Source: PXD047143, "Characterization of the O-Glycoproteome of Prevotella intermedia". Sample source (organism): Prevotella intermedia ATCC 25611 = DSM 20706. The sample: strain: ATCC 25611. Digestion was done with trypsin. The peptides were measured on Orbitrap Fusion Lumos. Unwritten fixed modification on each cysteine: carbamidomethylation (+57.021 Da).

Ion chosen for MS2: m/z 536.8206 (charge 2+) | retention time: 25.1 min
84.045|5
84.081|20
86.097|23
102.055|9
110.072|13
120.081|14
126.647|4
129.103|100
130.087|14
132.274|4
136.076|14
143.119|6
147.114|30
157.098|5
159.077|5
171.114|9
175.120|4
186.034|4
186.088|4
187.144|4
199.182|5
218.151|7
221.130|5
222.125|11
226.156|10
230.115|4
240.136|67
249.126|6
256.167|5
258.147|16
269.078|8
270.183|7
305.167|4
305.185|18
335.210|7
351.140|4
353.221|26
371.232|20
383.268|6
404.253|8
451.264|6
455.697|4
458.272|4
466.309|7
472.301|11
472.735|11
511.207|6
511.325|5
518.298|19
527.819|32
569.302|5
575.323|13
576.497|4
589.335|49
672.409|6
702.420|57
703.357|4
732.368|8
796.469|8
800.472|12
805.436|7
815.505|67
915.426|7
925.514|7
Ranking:
1. EKLIANVSAK, 50%
2. EKLLANVSAK, 50%
Leucine and isoleucine cannot be told apart here.
Observed mass: 1071.627 Da
Fragment annotation, taking the likeliest candidate: 129.10 is y1-H2O+, 815.51 is y8+, 240.14 is b2-H2O+, 702.42 is y7+, 589.34 is y6+, 527.82 is parent-H2O++, 147.11 is y1+, 353.22 is b3-H2O+, 86.10 is imm. L/I, 84.08 is imm. K-NH3, 371.23 is b3+, 518.30 is y5+, 305.19 is y3+, 258.15 is b2+, 130.09 is y1-NH3+, 472.30 is y9++, 102.06 is a1+, 404.25 is y4+, 218.15 is y2+, 466.31 is b4-H2O+, 84.05 is imm. E-H2O, 159.08 is internal SA, 186.09 is internal AN